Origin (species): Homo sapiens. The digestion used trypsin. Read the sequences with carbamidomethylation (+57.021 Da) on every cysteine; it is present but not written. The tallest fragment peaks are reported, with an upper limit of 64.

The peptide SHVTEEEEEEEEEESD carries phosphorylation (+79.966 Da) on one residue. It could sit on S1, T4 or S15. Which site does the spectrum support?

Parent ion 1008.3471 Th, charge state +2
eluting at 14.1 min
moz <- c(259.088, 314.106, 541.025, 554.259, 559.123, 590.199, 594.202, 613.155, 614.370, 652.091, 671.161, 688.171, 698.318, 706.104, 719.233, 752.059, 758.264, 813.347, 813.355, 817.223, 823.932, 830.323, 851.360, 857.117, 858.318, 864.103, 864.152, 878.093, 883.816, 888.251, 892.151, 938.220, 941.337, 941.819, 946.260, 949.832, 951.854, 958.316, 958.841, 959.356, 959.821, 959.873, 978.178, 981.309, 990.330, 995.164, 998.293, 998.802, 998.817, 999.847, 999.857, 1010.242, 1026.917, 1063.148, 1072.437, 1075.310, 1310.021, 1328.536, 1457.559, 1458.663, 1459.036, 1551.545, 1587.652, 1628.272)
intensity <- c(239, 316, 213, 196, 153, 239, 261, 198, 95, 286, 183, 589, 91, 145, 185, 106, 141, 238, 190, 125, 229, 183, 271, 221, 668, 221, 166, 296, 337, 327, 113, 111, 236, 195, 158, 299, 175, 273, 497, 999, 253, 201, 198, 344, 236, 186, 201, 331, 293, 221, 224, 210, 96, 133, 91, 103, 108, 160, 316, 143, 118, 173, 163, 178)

The modification is on S15: SHVTEEEEEEEEEES[+79.9663]D. y5 at 688.171, b14^2 at 858.318 and b12 at 1457.559: consistent with S15, not with T4. y5 at 688.171, b14^2 at 858.318 and b12 at 1457.559 will fit S15 but will not fit S1.

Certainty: very high
Assigned peaks: 559.123 -> y4, 688.171 -> y5, 817.223 -> y6, 946.260 -> y7, 1075.310 -> y8, 554.259 -> b5, 1328.536 -> b11, 1457.559 -> b12, 858.318 -> b14^2, 941.819 -> b15^2, 590.199 -> y5-H3PO4, 719.233 -> y6-H3PO4, 959.356 -> precursor-H3PO4^2, 999.847 -> precursor-NH3^2